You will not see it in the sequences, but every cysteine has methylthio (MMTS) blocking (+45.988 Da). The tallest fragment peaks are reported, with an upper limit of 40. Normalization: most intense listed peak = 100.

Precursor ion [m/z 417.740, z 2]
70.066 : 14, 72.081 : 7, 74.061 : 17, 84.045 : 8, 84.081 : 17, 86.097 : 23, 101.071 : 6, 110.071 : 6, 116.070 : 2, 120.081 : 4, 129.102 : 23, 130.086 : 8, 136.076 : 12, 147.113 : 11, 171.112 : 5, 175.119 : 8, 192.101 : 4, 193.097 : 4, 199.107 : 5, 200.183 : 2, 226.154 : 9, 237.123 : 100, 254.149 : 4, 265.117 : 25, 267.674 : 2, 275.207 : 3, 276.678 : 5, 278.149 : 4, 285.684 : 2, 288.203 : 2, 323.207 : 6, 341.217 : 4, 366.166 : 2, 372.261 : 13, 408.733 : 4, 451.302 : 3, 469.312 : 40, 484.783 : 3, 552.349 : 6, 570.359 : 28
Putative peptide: TYTPPKK (confidence 98%)
Modifications: none
Monoisotopic mass: 833.4647 Da
Matched intensity: 79%
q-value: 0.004
Measured neutral mass: 833.465 Da
Termini: one end was not made by the enzyme
Order not fixed by the main ion series: T1-Y2
Fragment ions: P immonium (70.07), a1 (74.06), K-17 immonium (84.08), y1-18 (129.10), y1-17 (130.09), Y immonium (136.08), y1 (147.11), internal-TP-28 (171.11), internal-TP (199.11), internal-PK (226.15), a2 (237.12), b2 (265.12), y2 (275.21), y5-18^2 (276.68), y5^2 (285.68), internal-PPK (323.21), b3 (366.17), y3 (372.26), precursor-18^2 (408.73), y4-18 (451.30), y4 (469.31), y5-18 (552.35), y5 (570.36)

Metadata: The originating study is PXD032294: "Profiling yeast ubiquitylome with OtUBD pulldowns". This sample is of Saccharomyces cerevisiae origin. The sample: material: whole cell lysate, affinity pulldown eluate; medium: YPD; time: mid-exponential phase. The peptides come from proteins digested with trypsin. Instrument of acquisition: Q Exactive.